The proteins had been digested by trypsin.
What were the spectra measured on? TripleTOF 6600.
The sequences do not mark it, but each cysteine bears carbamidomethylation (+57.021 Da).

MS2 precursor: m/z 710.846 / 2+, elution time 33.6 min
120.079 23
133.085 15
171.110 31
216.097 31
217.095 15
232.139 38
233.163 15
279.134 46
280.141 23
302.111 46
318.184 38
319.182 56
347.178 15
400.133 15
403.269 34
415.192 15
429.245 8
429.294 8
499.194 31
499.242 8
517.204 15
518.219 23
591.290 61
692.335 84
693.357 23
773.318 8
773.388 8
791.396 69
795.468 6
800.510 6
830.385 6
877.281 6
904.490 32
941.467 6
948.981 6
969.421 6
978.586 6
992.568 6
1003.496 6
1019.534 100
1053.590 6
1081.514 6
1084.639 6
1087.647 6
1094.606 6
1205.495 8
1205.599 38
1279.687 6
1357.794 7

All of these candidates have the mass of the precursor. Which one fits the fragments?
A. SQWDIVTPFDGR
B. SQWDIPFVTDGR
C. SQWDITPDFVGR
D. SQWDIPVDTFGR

Which one? A, SQWDIVTPFDGR. b and y ions that find a matching peak: 9 for A, 7 for B, 7 for C and 7 for D.

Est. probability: 99%
Peaks accounted for: imm. F at 120.079, b2 at 216.097, y2 at 232.139, int WD at 302.111, b4-18 at 499.194, b4 at 517.204, y5 at 591.290, y6 at 692.335, y7-18 at 773.388, y7 at 791.396, y8 at 904.490, y9 at 1019.534, y10 at 1205.599